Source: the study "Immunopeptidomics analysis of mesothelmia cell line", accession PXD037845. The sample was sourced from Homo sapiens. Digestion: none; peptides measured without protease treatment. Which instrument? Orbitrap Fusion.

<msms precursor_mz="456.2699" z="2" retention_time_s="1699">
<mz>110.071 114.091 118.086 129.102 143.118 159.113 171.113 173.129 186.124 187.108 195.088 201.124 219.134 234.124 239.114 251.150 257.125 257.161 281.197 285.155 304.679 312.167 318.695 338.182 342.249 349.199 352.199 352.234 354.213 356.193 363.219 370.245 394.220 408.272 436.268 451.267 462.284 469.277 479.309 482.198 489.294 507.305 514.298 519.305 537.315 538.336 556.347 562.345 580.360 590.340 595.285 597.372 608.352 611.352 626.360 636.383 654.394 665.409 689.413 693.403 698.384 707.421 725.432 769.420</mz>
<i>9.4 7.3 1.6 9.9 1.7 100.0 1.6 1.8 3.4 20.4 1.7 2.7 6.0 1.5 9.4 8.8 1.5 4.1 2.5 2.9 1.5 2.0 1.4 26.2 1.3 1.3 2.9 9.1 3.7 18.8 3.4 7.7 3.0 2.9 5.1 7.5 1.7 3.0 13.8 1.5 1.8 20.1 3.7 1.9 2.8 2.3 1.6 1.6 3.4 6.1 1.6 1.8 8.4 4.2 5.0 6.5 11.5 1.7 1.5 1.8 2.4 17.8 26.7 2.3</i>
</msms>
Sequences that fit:
- SVAGKIHTV, confident
Mods: none
Molecular formula: C40H70N12O12
Theoretical neutral mass: 910.5236 Da
Precursor mass error: +1.8 ppm
Share of listed intensity explained: 71%
Cleavages seen: 7 of 8
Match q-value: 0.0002
Protein match: Stonin-1 (STON1, Q9Y6Q2)
Protein's organism: Homo sapiens
Order taken from the database: S1-V2
Annotated peaks: 110.071 -> imm. H; 118.086 -> y1; 143.118 -> internal-VA-CO; 159.113 -> a2; 171.113 -> internal-VA; 186.124 -> internal-GK; 187.108 -> b2; 201.124 -> y2-H2O; 219.134 -> y2; 239.114 -> internal-HT; 251.150 -> internal-IH; 257.161 -> internal-AGK; 318.695 -> y6-H2O++; 338.182 -> y3-H2O; 352.199 -> internal-IHT; 354.213 -> y7-H2O++; 356.193 -> y3; 363.219 -> y7++; 370.245 -> internal-AGKI; 436.268 -> internal-GKIH; 451.267 -> y4-H2O; 469.277 -> y4; 538.336 -> b6-H2O; 556.347 -> b6; 597.372 -> y5; 636.383 -> y6-H2O; 654.394 -> y6; 665.409 -> a7; 693.403 -> b7; 707.421 -> y7-H2O; 725.432 -> y7